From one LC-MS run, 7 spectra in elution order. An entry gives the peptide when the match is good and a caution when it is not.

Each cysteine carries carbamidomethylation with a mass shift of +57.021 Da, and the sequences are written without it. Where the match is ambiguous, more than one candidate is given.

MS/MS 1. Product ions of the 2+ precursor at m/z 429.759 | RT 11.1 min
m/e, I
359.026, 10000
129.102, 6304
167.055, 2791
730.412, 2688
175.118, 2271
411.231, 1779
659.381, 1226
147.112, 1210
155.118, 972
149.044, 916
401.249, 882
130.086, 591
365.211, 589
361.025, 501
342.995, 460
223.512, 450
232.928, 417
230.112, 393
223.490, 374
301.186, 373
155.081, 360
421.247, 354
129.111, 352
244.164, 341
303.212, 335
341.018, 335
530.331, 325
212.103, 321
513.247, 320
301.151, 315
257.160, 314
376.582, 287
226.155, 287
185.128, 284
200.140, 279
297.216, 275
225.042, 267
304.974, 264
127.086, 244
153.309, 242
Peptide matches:
1. KAENIKR (prob. 85%)
Fragment ions: y1 = 175.118, y2 = 303.212, y4 = 530.331, y5 = 659.381, y6 = 730.412, b2 = 200.140, y4-NH3^2 = 257.160, a3 = 301.186, precursor-NH3^2 = 421.247, immonium R = 129.111

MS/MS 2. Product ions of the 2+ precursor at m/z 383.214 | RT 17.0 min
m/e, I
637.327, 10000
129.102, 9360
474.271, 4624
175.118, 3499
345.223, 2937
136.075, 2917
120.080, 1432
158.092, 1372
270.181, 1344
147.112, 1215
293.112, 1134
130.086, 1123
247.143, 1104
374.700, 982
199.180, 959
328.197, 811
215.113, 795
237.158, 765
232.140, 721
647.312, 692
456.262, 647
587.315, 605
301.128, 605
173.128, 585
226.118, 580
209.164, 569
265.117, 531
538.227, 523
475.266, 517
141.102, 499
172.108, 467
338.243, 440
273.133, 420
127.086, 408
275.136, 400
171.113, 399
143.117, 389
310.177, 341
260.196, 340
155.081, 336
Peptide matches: no confident match

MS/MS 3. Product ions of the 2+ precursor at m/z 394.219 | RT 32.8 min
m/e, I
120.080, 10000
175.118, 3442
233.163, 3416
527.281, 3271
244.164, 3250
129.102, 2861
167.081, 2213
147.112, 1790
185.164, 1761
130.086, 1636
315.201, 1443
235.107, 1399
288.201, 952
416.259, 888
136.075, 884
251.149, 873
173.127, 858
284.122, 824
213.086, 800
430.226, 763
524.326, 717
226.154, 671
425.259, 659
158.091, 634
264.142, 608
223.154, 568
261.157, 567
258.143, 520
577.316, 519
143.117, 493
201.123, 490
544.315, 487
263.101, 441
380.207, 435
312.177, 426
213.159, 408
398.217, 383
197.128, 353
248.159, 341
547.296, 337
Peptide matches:
1. LFPGEPK (prob. 55%)
Fragment ions: y1 = 147.112, y2 = 244.164, y4 = 430.226, y5 = 527.281, y5^2 = 264.142, b2 = 261.157, y1-H2O = 129.102, y1-NH3 = 130.086, y2-H2O = 226.154, a2 = 233.163, int. PGE = 284.122, immonium F = 120.080

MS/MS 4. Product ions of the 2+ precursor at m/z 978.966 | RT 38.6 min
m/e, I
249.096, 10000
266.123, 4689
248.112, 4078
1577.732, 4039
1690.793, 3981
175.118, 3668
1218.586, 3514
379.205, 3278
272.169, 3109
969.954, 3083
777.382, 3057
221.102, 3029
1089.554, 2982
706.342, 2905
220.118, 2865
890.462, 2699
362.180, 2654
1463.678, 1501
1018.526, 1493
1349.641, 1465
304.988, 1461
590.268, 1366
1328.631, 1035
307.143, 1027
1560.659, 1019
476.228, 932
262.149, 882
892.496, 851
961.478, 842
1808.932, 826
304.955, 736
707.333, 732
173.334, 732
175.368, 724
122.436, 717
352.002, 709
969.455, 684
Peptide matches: unassigned

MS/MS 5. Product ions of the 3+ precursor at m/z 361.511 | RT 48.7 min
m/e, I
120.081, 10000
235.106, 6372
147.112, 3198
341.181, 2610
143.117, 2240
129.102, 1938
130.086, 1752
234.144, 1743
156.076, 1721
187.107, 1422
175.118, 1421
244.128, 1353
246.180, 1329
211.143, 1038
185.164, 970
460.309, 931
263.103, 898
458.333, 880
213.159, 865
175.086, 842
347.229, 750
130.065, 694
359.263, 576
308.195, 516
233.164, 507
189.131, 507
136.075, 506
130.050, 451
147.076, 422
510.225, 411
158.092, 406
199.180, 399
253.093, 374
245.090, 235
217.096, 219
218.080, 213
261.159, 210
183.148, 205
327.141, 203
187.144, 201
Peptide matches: not identified

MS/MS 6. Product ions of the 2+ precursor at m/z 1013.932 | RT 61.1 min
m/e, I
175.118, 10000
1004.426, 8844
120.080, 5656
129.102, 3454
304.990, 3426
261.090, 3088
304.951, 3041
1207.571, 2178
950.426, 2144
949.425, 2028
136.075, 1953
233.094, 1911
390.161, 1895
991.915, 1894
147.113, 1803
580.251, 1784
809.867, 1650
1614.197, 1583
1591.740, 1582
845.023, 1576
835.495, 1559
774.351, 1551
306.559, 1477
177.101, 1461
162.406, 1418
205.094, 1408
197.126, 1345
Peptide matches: unassigned

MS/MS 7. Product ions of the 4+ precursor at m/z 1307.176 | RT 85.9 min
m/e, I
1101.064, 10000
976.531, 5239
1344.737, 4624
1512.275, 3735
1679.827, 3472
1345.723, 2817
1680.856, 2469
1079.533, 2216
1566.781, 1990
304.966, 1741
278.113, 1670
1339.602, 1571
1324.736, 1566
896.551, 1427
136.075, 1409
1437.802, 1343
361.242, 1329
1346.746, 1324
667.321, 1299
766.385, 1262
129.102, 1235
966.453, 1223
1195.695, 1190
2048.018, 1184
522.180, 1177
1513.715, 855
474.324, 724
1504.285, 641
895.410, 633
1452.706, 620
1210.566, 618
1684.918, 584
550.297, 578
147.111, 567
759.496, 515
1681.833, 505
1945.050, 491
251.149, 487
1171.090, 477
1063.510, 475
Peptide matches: unknown

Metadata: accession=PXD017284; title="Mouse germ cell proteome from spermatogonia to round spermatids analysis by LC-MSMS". In terms of species, the sample is from Mus musculus. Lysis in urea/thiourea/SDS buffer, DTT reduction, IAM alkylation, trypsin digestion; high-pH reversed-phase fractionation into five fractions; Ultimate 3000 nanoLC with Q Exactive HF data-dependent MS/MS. The sample was digested using trypsin. MS2 spectra: HCD, acquired on Q Exactive HF.